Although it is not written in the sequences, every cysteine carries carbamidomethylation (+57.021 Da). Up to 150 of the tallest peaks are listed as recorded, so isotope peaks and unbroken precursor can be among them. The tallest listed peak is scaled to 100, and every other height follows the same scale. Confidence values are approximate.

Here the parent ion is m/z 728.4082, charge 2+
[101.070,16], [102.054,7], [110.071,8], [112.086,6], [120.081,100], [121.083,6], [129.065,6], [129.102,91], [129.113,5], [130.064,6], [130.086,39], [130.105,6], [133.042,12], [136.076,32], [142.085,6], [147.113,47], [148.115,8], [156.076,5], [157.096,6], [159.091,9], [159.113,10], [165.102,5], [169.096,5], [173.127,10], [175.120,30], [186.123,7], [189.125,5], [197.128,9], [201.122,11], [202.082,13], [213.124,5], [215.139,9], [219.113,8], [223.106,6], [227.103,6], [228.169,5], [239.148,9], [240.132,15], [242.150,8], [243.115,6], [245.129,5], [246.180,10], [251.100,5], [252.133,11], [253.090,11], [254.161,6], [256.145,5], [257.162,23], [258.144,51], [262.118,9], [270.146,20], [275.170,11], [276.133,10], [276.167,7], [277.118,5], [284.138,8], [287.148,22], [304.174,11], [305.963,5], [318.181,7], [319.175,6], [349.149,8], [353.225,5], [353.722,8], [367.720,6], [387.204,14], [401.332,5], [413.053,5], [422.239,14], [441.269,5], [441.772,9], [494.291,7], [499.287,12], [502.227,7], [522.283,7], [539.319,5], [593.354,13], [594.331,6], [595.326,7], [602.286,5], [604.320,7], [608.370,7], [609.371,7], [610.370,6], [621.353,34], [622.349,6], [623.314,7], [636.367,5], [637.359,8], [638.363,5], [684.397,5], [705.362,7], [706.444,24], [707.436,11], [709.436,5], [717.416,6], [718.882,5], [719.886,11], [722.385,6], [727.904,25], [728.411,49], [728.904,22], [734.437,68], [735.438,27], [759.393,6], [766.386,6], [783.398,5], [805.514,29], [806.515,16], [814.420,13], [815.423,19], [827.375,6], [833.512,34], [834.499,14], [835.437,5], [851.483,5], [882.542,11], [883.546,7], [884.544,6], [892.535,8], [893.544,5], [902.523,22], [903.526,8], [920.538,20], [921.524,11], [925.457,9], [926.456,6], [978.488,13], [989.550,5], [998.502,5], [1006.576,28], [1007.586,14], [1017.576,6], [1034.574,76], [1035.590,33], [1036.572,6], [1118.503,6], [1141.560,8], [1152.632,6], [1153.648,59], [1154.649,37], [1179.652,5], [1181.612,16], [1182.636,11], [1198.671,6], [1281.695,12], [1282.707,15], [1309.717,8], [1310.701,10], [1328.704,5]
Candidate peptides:
1. FRAFVLVSNFQK (0.99)
Chemical formula: C70H106N18O16 | Calculated mass: 1454.8034 Da | Explained intensity: 48% | Backbone bonds with an ion: 9 of 11
Peak identities:
m/z 120.081: imm. F
m/z 129.102: y(1)-H2O
m/z 1034.574: b(9)
m/z 734.437: b(6)
m/z 258.144: y(2)-NH3
m/z 728.411: prec++
m/z 147.113: y(1)
m/z 130.086: y(1)-NH3
m/z 833.512: b(7)
m/z 621.353: b(5)
m/z 1006.576: a(9)
m/z 735.438: b(6) 13C
m/z 706.444: a(6)
m/z 257.162: y(2)-H2O
m/z 287.148: b(2)-NH3
m/z 902.523: b(8)-H2O
m/z 920.538: b(8)
m/z 101.070: imm. Q
m/z 1007.586: a(9) 13C
m/z 422.239: y(3)
m/z 593.354: a(5)
m/z 275.170: y(2)
m/z 719.886: prec-NH3++
m/z 304.174: b(2)
m/z 903.526: b(8)-H2O 13C
m/z 892.535: a(8)
m/z 148.115: y(1) 13C
m/z 1309.717: b(11)
m/z 349.149: int(SNF)
m/z 522.283: b(4)
m/z 623.314: y(5)
m/z 318.181: int(AFV)
m/z 604.320: b(5)-NH3
m/z 705.362: y(6)-NH3
m/z 494.291: a(4)
m/z 717.416: b(6)-NH3
m/z 722.385: y(6)
m/z 112.086: imm. R-NH3
m/z 1152.632: y(10)
m/z 121.083: imm. F 13C
m/z 367.720: b(6)++
m/z 893.544: a(8) 13C
m/z 129.113: imm. R

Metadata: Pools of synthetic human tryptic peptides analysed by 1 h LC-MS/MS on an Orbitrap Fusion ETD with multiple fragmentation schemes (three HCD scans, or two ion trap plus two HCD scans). Sample details: run type: standard. MS/MS fragmentation: HCD. The sample consists of synthetic peptides.